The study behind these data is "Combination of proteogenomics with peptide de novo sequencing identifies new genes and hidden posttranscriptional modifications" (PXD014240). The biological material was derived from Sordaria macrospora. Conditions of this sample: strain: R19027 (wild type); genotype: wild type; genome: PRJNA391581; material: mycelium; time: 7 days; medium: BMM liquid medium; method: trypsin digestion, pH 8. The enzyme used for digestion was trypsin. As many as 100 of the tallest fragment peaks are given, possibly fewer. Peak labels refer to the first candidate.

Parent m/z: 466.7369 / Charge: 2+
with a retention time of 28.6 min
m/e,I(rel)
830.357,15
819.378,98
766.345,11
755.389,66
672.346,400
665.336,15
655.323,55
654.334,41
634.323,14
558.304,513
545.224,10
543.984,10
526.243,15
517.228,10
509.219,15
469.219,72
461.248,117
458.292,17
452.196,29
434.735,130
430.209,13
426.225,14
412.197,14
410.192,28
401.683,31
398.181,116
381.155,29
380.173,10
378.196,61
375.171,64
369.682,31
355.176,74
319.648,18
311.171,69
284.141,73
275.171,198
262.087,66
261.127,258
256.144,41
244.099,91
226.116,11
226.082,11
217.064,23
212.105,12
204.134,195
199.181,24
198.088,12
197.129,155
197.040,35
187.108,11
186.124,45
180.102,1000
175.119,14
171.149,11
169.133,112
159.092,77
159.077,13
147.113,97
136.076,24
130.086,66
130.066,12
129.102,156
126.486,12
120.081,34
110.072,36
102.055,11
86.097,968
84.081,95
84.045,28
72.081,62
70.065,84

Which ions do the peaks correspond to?
147.113 [y1]; 204.134 [y2]; 275.171 [y3]; 461.248 [y4]; 558.304 [y5]; 672.346 [y6]; 819.378 [y7]; 410.192 [y7(2+)]; 261.127 [b2]; 375.171 [b3]; 129.102 [y1-H2O]; 130.086 [y1-NH3]; 186.124 [y2-H2O]; 187.108 [y2-NH3]; 655.323 [y6-NH3]; 378.196 [y7-CH4SO(2+)]; 401.683 [y7-NH3(2+)]; 197.129 [b2-CH4SO]; 311.171 [b3-CH4SO]; 665.336 [b6-CH4SO]; 434.735 [precursor-CH4SO(2+)]; 212.105 [int(NP)]; 256.144 [int(PW-CO)]; 262.087 [int(M(+15.99)N)]; 284.141 [int(PW)]; 355.176 [int(PWA)]; 398.181 [int(NPW)]; 412.197 [int(PWAG)]; 469.219 [int(NPWA)]; 70.065 [P immonium]; 84.081 [K-NH3 immonium]; 86.097 [L/I immonium]; 159.092 [W immonium]

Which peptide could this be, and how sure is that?
- LM(+15.99)NPWAGK: 0.99

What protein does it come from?
Asl1-like glycosyl hydrolase catalytic domain-containing protein (SMACR_02417, A0A8S8ZEA5), residues 211 to 218.

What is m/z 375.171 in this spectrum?
Peak m/z 375.171 -> b3: the first 3 residues (LMN), charge 1+.